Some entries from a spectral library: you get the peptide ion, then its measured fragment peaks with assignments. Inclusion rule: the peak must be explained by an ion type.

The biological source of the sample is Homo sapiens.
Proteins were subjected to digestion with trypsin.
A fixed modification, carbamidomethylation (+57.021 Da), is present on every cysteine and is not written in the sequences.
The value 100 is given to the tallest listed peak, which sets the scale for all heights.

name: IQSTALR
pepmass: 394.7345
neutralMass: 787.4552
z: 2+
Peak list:
- Mz=547.319; ab=100; id=y5
- Mz=675.378; ab=45; id=y6
- Mz=658.354; ab=31; id=y6-NH3
- Mz=460.286; ab=13; id=y4
- Mz=657.370; ab=8; id=y6-H2O
- Mz=359.239; ab=6; id=y3
- Mz=288.202; ab=6; id=y2
- Mz=529.312; ab=5; id=y5-H2O
- Mz=271.179; ab=4; id=y2-NH3
- Mz=260.125; ab=4; id=internal STA
- Mz=373.210; ab=3; id=internal STAL
Conf.: secure, 99%

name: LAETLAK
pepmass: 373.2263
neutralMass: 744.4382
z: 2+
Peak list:
- Mz=632.361; ab=100; id=y6
- Mz=561.324; ab=43; id=y5
- Mz=331.232; ab=32; id=y3
- Mz=302.134; ab=25; id=internal AET
- Mz=432.280; ab=24; id=y4
- Mz=284.123; ab=11; id=internal AET-H2O
- Mz=415.211; ab=11; id=b4
- Mz=543.312; ab=10; id=y5-H2O
- Mz=397.207; ab=6; id=b4-H2O
- Mz=218.147; ab=5; id=y2
- Mz=286.176; ab=5; id=a3
Conf.: secure, 99%

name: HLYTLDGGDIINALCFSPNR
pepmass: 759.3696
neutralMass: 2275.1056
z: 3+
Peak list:
- Mz=780.346; ab=100; id=y6
- Mz=473.243; ab=75; id=y4
- Mz=620.315; ab=63; id=y5
- Mz=972.440; ab=59; id=b9
- Mz=386.216; ab=52; id=y3
- Mz=1078.509; ab=48; id=y9
- Mz=893.431; ab=42; id=y7
- Mz=1086.527; ab=37; id=b10+i
- Mz=543.265; ab=35; id=b10²⁺
- Mz=1085.529; ab=35; id=b10
- Mz=692.351; ab=31; id=b13²⁺
- Mz=486.724; ab=17; id=b9²⁺
- Mz=599.807; ab=15; id=b11²⁺
- Mz=1198.612; ab=14; id=b11
- Mz=965.477; ab=14; id=y8+i
- Mz=1191.594; ab=13; id=y10
- Mz=964.466; ab=13; id=y8
- Mz=628.345; ab=9; id=b5
- Mz=274.124; ab=7; id=internal LC
Conf.: secure, 99%